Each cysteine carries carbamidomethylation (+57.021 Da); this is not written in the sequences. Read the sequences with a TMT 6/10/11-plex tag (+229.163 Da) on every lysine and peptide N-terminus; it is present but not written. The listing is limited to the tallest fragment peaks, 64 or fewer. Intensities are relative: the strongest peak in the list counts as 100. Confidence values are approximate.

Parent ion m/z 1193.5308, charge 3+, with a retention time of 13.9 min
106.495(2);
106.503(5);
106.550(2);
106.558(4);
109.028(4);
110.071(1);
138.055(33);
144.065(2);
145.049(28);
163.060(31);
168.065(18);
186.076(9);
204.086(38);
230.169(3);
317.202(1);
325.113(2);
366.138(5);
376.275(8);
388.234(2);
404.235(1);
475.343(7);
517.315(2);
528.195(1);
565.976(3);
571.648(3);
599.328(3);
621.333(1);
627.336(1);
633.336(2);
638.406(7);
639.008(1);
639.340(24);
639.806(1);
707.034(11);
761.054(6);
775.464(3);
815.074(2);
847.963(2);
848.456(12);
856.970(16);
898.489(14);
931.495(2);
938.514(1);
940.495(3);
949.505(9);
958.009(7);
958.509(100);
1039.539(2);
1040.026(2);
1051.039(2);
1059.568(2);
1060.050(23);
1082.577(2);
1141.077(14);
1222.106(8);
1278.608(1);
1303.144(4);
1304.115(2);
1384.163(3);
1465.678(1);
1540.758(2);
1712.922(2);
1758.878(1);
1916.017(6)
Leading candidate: SSLN[+1864.6342]GSYHYVK picked at isotope +1 [0.90]
Mods: an N-glycan of composition HexNAc2Hex9 on N4 | Monoisotopic mass: 3576.5641 Da | Share of listed intensity explained: 70% | Organism: Gallus gallus
Assignments: 110.07 Imm-H, 138.06 ox HexNAc fragment, 144.07 ox HexNAc fragment, 168.07 ox HexNAc-2H2O, 186.08 ox HexNAc-H2O, 204.09 ox HexNAc, 230.17 cleaved tag, 317.20 b1+, 366.14 ox HexHexNAc, 376.28 y1+, 388.23 y4++, 404.24 b2+, 475.34 y2+, 517.32 b3+, 528.20 ox Hex2HexNAc, 571.65 Y0+++, 638.41 y3+, 639.34 Y1+++, 707.03 Y2+++, 761.05 Y3+++, 775.46 y4+, 815.07 Y4+++, 856.97 Y0++, 938.51 y5+, 958.51 Y1++, 1060.05 Y2++, 1082.58 y7+, 1141.08 Y3++, 1222.11 Y4++, 1303.14 Y5++, 1712.92 Y0+, 1916.02 Y1+

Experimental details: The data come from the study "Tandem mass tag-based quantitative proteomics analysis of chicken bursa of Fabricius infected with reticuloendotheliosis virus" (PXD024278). The analysed material came from Gallus gallus. Conditions of this sample: strain: specific-pathogen-free chicken; material: bursa of Fabricius; fraction: 8. The proteins were cleaved with trypsin. For these measurements the instrument was Q Exactive Plus and fragmentation was done by HCD.